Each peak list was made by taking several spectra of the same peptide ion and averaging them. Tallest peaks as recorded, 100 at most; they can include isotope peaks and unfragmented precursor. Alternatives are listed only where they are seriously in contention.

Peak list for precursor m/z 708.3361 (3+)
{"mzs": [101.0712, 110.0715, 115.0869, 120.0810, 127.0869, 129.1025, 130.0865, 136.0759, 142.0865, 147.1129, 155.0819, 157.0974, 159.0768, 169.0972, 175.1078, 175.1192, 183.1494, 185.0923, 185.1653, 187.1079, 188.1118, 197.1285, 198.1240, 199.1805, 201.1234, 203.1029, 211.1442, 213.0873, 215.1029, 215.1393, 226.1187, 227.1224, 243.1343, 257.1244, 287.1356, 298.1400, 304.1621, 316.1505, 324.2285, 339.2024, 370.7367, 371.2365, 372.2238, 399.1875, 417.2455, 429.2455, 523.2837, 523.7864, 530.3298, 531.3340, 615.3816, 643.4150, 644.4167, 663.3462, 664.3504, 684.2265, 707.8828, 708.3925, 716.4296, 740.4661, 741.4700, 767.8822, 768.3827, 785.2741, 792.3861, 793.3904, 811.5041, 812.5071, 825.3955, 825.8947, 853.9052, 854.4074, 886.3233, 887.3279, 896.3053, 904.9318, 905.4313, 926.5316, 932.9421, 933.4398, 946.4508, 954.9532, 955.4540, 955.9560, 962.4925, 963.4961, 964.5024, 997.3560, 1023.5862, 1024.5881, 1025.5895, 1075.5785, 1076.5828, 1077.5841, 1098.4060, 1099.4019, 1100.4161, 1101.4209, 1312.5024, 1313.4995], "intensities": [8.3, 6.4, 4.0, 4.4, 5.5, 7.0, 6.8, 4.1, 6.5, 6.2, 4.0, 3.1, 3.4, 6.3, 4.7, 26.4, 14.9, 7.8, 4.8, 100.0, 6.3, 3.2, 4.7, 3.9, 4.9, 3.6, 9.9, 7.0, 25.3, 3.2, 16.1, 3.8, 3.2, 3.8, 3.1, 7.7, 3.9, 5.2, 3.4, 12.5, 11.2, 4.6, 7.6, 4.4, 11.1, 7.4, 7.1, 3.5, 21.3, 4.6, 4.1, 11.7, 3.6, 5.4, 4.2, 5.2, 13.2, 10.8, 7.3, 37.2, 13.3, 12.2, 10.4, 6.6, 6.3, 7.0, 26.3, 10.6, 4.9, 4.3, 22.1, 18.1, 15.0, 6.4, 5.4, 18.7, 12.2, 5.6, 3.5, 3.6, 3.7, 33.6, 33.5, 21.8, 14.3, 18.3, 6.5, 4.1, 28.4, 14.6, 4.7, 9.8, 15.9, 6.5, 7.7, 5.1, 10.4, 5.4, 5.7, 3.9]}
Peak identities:
- 187.11: a2
- 740.47: y6
- 954.95: y17++
- 955.45: y17++ iso1
- 1023.59: y9
- 175.12: y1
- 811.50: y7
- 215.10: b2
- 853.91: y15++
- 955.96: y17++ iso2
- 530.33: y4
- 854.41: y15++ iso1
- 183.15: PI-CO internal
- 1024.59: y9 iso1
- 741.47: y6 iso1
- 767.88: y13++
- 643.42: y5
- 370.74: y6++
- 417.25: y3
- 812.51: y7 iso1
- 1100.42: b10
- 768.38: y13++ iso1
- 211.14: PI internal
- 185.09: PD-CO internal
- 298.14: b3-H2O
- 213.09: PD internal
- 188.11: a2 iso1
- 169.10: AP internal
- 1312.50: b12
- 926.53: y8
- 1101.42: b10 iso1
- 316.15: b3
- 825.40: y14++
- 201.12: VT internal
- 1025.59: y9 iso2
- 175.11: TT-CO internal
- 371.24: y6++ iso1
- 531.33: y4 iso1
- 399.19: b4-H2O
- 825.89: y14++ iso1
- 304.16: y2
- 1313.50: b12 iso1
- 644.42: y5 iso1
- 203.10: TT internal
- 159.08: TG internal
- 324.23: PII internal
- 215.14: TL internal
- 243.13: LE internal
- 197.13: TL-H2O internal
- 287.14: y2-NH3
Candidate sequences:
- DVTTGDTLC[Carbamidomethyl]DPDAPIILER and a sodium ion in place of a proton (+21.982 Da), position not fixed by the fragments 99%
From protein: Elongation factor G (fusA, P0A6M8)

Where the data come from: Sampled organism(s): Escherichia coli. Acquired with HCD fragmentation.